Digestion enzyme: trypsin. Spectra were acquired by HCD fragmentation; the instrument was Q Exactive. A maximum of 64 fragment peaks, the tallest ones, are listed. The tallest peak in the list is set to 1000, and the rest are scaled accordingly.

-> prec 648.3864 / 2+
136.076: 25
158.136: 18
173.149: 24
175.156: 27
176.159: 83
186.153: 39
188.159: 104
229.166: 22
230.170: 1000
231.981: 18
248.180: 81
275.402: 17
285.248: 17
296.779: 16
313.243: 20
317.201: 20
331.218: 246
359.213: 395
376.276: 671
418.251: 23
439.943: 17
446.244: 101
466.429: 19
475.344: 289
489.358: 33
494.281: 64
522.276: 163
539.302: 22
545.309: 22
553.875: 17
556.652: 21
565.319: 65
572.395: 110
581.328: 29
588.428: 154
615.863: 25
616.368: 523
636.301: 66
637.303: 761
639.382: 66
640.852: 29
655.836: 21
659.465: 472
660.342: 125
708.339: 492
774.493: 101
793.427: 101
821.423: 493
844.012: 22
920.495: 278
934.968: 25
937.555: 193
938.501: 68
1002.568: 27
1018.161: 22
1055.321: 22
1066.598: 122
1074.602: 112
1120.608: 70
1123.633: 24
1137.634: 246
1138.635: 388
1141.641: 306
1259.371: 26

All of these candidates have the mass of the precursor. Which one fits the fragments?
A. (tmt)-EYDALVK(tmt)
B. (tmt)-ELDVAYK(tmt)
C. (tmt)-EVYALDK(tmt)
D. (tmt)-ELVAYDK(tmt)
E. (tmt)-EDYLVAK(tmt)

A = (tmt)-EYDALVK(tmt). Match counts for b and y ions: 12 for A, 4 for B, 4 for C, 4 for D and 6 for E.

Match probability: 99%
Fragment annotation: 136.08: Y immonium; 230.17: whole tag; 331.22: a1+; 359.21: b1+; 376.28: y1+; 475.34: y2+; 494.28: a2+; 522.28: b2+; 588.43: y3+; 637.30: b3+; 639.38: p-H2O++; 659.47: y4+; 708.34: b4+; 774.49: y5+; 793.43: a5+; 821.42: b5+; 920.50: b6+; 937.56: y6+